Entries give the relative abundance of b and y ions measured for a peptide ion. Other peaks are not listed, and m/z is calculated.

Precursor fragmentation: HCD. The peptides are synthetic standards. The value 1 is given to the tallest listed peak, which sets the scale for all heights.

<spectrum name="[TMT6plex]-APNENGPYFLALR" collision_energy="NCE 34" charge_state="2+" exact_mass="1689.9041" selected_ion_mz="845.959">
<mz_array>175.119 288.203 301.207 359.240 398.260 472.324 512.303 619.393 641.346 695.859 755.389 812.410 879.509 936.530 1050.573 1072.526 1179.616 1219.594 1293.659 1332.679 1390.711 1403.716 1516.800</mz_array>
<intensity_array>0.26 0.04 1.00 0.07 0.02 0.05 0.06 0.05 0.11 0.14 0.11 0.12 0.09 0.14 0.16 0.09 0.06 0.08 0.05 0.05 0.68 0.06 0.05</intensity_array>
<ion>"y1" "y2" "b1" "y3" "b2" "y4" "b3" "y5" "b4" "y12 2+" "b5" "b6" "y7" "y8" "y9" "b8" "y10" "b9" "y11" "b10" "y12" "b11" "b12"</ion>
</spectrum>

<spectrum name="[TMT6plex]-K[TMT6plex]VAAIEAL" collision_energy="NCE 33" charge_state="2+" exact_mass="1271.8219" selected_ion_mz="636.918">
<mz_array>132.102 203.139 332.182 414.789 471.331 535.852 571.371 587.428 686.497 757.534 828.571 941.655 1070.697</mz_array>
<intensity_array>0.04 0.05 0.01 0.31 0.37 1.00 0.62 0.02 0.01 0.02 0.03 0.03 0.02</intensity_array>
<ion>"y1" "y2" "y3" "b4 2+" "b5 2+" "b6 2+" "b7 2+" "b1" "b2" "b3" "b4" "b5" "b6"</ion>
</spectrum>

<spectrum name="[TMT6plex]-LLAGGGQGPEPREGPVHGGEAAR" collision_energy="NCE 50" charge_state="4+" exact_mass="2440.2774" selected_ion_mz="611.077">
<mz_array>175.119 246.156 317.193 343.254 349.172 446.236 447.233 456.338 503.257 527.375 560.279 584.397 618.316 641.418 666.842 681.888 697.338 698.440 746.409 756.396 774.920 779.890 796.406 808.400 823.447 826.498 883.520 893.459 950.480 1079.523 1109.615</mz_array>
<intensity_array>0.54 0.06 0.27 0.89 0.13 0.05 0.01 0.82 0.18 0.44 1.00 0.32 0.01 0.30 0.10 0.04 0.23 0.17 0.06 0.01 0.06 0.01 0.05 0.02 0.03 0.11 0.11 0.06 0.10 0.05 0.08</intensity_array>
<ion>"y1" "y2" "y3" "b1" "y7 2+" "y4" "y9 2+" "b2" "y5" "b3" "y6" "b4" "y12 2+" "b5" "y13 2+" "b12 2+" "y7" "b6" "b13 2+" "b22 3+" "b14 2+" "y15 2+" "y8" "y16 2+" "b15 2+" "b7" "b8" "y9" "y10" "y11" "b10"</ion>
</spectrum>

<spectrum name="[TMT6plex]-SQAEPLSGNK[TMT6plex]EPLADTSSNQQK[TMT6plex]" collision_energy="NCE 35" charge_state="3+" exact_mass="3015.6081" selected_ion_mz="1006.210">
<mz_array>317.202 376.276 445.261 504.334 516.298 632.393 645.341 709.378 735.919 742.393 746.436 800.441 833.468 848.967 855.477 905.509 920.500 941.028 942.509 952.528 998.541 999.531 1009.550 1021.548 1038.060 1049.065 1081.576 1092.581 1113.574 1136.574 1186.645 1193.119 1207.612 1257.148 1286.685 1320.696 1321.177 1417.748 1470.832 1546.791 1599.874</mz_array>
<intensity_array>0.29 0.39 0.38 0.25 0.39 0.12 1.00 0.02 0.20 0.09 0.12 0.48 0.16 0.09 0.16 0.11 0.16 0.07 0.11 0.04 0.21 0.23 0.02 0.46 0.04 0.02 0.05 0.04 0.09 0.20 0.18 0.04 0.20 0.02 0.04 0.04 0.02 0.46 0.04 0.07 0.05</intensity_array>
<ion>"b1" "y1" "b2" "y2" "b3" "y3" "b4" "y11 2+" "b10 2+" "b5" "y4" "b11 2+" "y5" "b12 2+" "b6" "b13 2+" "y6" "b14 2+" "b7" "y13 2+" "b15 2+" "b8" "y14 2+" "y7" "y15 2+" "b16 2+" "y16 2+" "b17 2+" "b9" "y8" "y18 2+" "b19 2+" "y9" "b20 2+" "y20 2+" "y10" "b21 2+" "y11" "b10" "y12" "b11"</ion>
</spectrum>

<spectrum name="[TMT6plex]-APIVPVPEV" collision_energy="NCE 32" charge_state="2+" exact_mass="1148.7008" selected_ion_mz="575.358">
<mz_array>247.129 301.207 344.182 398.260 511.344 540.303 610.413 707.465 806.534</mz_array>
<intensity_array>0.05 0.14 1.00 0.01 0.14 0.02 0.72 0.07 0.63</intensity_array>
<ion>"y2" "b1" "y3" "b2" "b3" "y5" "b4" "b5" "b6"</ion>
</spectrum>

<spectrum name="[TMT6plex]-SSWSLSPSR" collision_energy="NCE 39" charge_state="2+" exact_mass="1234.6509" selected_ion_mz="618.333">
<mz_array>175.119 262.151 317.202 359.204 404.234 446.236 559.320 590.314 646.352 677.346 790.430 832.431 877.462 919.463 1061.547</mz_array>
<intensity_array>1.00 0.04 0.38 0.26 0.30 0.44 0.12 0.28 0.21 0.75 0.70 0.17 0.53 0.28 0.25</intensity_array>
<ion>"y1" "y2" "b1" "y3" "b2" "y4" "y5" "b3" "y6" "b4" "b5" "y7" "b6" "y8" "b8"</ion>
</spectrum>

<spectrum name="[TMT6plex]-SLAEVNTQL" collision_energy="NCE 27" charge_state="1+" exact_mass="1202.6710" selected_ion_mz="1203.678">
<mz_array>317.202 361.208 430.286 475.251 501.323 630.366 729.434 774.399 843.477 887.483 944.525 1072.584</mz_array>
<intensity_array>0.10 0.02 0.25 0.01 0.33 0.88 1.00 0.02 0.57 0.02 0.50 0.59</intensity_array>
<ion>"b1" "y3" "b2" "y4" "b3" "b4" "b5" "y7" "b6" "y8" "b7" "b8"</ion>
</spectrum>

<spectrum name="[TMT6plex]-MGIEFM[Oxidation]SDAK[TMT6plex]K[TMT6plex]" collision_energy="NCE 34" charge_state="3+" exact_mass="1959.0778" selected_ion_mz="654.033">
<mz_array>361.211 376.276 402.789 418.232 460.302 503.818 531.316 650.870 660.359 715.392 800.444 807.427</mz_array>
<intensity_array>0.15 0.11 1.00 0.07 0.11 0.07 0.11 0.04 0.19 0.04 0.07 0.07</intensity_array>
<ion>"b1" "y1" "y3 2+" "b2" "y4 2+" "y5 2+" "b3" "y7 2+" "b4" "y8 2+" "y10 2+" "b5"</ion>
</spectrum>

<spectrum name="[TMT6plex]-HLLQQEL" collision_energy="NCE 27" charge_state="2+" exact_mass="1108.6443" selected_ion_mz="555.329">
<mz_array>132.102 261.145 361.232 367.229 389.203 425.261 480.313 489.782 517.262 593.397 630.346 721.456 849.514 978.557</mz_array>
<intensity_array>0.08 0.05 0.35 0.11 0.11 0.68 0.23 1.00 0.04 0.49 0.01 0.45 0.16 0.02</intensity_array>
<ion>"y1" "y2" "b4 2+" "b1" "y3" "b5 2+" "b2" "b6 2+" "y4" "b3" "y5" "b4" "b5" "b6"</ion>
</spectrum>